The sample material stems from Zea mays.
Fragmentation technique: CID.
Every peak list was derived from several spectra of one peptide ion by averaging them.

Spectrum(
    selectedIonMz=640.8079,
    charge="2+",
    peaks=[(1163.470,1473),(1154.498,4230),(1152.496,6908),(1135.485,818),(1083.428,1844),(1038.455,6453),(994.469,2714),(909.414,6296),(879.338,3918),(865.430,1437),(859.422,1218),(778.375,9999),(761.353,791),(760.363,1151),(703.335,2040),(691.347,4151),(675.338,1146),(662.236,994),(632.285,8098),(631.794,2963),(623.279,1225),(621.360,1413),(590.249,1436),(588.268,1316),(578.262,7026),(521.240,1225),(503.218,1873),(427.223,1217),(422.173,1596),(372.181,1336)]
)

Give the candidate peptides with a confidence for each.
  KNEMSLGVC[Carbamidomethyl]SR (prob. 99%)

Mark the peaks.
b3 (372.181); y3 (422.173); b4 (503.218); y4 (521.240); y5 (578.262); b5 (590.249); precursor-H2O++ (631.794); precursor-NH3++ (632.285); a6 (675.338); y6 (691.347); b6 (703.335); b7 (760.363); y7-NH3 (761.353); y7 (778.375); b8 (859.422); y8 (909.414); y9 (1038.455); y10-NH3 (1135.485); y10 (1152.496)